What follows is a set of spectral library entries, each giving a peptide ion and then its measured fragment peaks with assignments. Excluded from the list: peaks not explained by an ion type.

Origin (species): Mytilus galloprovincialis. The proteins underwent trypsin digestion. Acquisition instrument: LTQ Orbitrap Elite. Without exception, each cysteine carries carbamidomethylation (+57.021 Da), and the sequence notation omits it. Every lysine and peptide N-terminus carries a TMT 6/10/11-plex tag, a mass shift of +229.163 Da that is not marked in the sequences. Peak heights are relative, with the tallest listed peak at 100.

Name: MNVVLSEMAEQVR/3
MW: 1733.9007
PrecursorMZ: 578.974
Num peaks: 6
475.253 38 b2
574.321 100 b3
673.390 43 b4
733.366 25 y6
862.408 38 y7
949.438 46 y8
Probability: 99%

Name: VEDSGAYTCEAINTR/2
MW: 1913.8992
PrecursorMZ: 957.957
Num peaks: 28
133.043 5 C(cam) immonium
136.076 13 Y immonium
158.092 6 y1-NH3
175.119 18 y1
230.170 49 intact tag
290.080 7 int(CE)
301.244 23 a1
329.238 12 b1
373.183 9 y3-NH3
390.211 5 y3
430.287 5 a2
458.281 7 b2
573.308 28 b3
574.331 15 y5
717.365 10 b5
760.402 7 a6
788.399 48 b6
951.460 19 b7
964.449 7 y8
1052.502 13 b8
1127.507 9 y9
1255.559 9 y11
1256.573 9 y11 iso1
1324.589 7 y12-H2O
1342.602 100 y12
1457.630 15 y13
1568.651 11 y14-H2O
1586.680 24 y14
Probability: 99%